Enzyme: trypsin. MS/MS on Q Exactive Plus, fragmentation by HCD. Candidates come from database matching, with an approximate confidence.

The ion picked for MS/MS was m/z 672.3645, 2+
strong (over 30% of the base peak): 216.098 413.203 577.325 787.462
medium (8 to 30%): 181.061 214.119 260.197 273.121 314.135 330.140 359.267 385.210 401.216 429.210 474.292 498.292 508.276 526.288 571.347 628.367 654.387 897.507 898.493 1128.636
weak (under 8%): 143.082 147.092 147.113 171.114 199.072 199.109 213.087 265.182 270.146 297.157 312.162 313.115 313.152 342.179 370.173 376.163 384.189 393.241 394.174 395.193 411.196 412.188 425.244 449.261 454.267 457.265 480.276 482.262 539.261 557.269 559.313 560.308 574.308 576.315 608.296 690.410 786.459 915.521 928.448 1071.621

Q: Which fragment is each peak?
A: y3 +GGK[+4.0251] (265.182), y4 +Q (393.241), y5 +S (480.276), y6 +P (577.325), y7 +I (690.410), y8 +P (787.462), y9 +Q (915.521), y11 +GV (1071.621), y12 +G (1128.636), b2 +SQ (216.098), b3 +G (273.121), b4 +G (330.140), b5 +V (429.210), b6 +Q (557.269), y6-H2O (559.313), y9-H2O (897.507), y9-NH3 (898.493), y9-H2O++ (449.261), b2-NH3 (199.072), b4-NH3 (313.115), b5-H2O (411.196), b5-NH3 (412.188), b6-H2O (539.261), a5 (401.216), internal-GGV (214.119), internal-PSQ (313.152), internal-QGGV (342.179), internal-PSQG (370.173)

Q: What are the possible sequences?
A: SQGGVQPIPSQGGK[+4.0251]
Probability: 99%
Other possibilities: none